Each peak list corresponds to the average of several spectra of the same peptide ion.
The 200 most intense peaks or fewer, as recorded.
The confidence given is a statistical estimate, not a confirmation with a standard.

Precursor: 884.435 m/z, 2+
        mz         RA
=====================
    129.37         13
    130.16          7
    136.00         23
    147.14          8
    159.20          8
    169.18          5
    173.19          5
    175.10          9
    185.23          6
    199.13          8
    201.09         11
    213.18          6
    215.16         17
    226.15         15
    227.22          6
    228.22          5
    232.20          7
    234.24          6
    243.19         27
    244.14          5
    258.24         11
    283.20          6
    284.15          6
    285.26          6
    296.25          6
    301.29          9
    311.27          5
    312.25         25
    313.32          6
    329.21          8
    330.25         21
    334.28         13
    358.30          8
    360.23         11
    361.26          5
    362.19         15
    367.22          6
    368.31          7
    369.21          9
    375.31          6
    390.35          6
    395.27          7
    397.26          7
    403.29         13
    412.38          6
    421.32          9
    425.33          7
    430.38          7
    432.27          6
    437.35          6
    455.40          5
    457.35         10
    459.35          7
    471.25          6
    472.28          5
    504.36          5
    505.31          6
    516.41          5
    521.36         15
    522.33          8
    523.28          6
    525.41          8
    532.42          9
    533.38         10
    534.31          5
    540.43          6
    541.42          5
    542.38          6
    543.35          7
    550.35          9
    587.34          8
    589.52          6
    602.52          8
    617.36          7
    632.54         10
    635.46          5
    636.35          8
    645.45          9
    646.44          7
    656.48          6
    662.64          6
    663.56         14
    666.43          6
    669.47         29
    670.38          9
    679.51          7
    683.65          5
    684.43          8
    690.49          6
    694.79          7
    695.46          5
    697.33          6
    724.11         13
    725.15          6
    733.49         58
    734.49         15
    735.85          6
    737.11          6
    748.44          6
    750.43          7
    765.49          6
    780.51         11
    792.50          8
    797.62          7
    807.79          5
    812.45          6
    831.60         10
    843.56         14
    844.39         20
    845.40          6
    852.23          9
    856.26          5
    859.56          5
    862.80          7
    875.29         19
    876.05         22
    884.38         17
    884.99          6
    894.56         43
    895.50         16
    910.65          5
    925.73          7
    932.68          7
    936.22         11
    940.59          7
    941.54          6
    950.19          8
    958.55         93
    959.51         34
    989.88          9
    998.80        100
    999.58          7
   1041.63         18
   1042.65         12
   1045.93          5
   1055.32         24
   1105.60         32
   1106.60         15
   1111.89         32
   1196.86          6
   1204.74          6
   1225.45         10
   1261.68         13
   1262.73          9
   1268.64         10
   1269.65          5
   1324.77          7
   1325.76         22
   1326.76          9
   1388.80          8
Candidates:
- LESLGYFPQPDM(ox)VQK (0.99)
Formula: C80H122N18O25S
Theoretical neutral mass: 1766.8549 Da
Bonds covered: 10 of 14
Stretches of unproven order: L1-E2, P8-Q9, M12-Q14
Annotation: 136.00 (immonium Y), 147.14 (y(1)), 215.16 (a(2)), 243.19 (b(2)), 258.24 (y(2)-NH3), 312.25 (b(3)-H2O), 330.25 (b(3)), 425.33 (b(4)-H2O), 504.36 (y(4)-NH3), 521.36 (y(4)), 635.46 (a(6)), 636.35 (y(5)), 645.45 (b(6)-H2O), 663.56 (b(6) or y(11)++), 733.49 (y(6)), 734.49 (y(6) M+1), 792.50 (b(7)-H2O), 940.59 (y(8)-H2O), 958.55 (y(8)), 959.51 (y(8) M+1), 1105.60 (y(9)), 1106.60 (y(9) M+1), 1268.64 (y(10)), 1269.65 (y(10) M+1), 1325.76 (y(11)), 1326.76 (y(11) M+1)

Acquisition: The sample was taken from Zea mays. The experiment used HCD for fragmentation. Fragments were measured at unit resolution, so match them within 0.5 m/z.